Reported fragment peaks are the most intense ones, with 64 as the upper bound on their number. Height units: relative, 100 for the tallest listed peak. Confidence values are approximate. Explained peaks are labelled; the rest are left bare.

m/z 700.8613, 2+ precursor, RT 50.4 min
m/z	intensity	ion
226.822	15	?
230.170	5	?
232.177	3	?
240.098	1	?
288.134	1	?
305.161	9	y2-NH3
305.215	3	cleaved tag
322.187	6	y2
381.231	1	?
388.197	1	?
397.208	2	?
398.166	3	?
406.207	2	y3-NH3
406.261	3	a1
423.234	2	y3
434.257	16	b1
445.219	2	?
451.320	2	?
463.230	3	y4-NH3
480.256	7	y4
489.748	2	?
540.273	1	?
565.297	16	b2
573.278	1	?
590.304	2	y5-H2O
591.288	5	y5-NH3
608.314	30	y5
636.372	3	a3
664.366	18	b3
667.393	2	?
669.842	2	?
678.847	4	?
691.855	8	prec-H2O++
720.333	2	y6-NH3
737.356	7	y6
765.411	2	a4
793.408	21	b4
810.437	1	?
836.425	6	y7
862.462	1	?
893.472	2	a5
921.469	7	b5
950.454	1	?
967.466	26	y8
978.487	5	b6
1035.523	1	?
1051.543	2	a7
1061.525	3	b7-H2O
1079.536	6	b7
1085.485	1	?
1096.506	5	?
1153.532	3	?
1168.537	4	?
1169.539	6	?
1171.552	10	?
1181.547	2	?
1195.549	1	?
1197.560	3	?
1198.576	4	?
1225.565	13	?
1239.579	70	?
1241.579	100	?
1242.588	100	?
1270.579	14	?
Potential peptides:
* [TMTpro]-EMVEQGTFR - 99%
Elemental formula: C54[13C]7H98N14[15N]2O19S | Calculated mass: 1399.7090 Da | Precursor error: -0.7 ppm | Intensity explained: 36% | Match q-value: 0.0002 | Precursor neutral mass: 1399.708 Da | Order taken from the database: F8-R9

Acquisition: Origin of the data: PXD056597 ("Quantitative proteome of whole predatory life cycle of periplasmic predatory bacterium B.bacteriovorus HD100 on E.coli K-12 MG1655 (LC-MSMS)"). The sample originates from Bdellovibrio bacteriovorus HD100. Sample details: strain: HD100 and K-12 MG1655; material: cell pellet; genotype: wild type; medium: Ca/HEPES buffer. The digesting enzyme was trypsin. The data come from Orbitrap Fusion Lumos.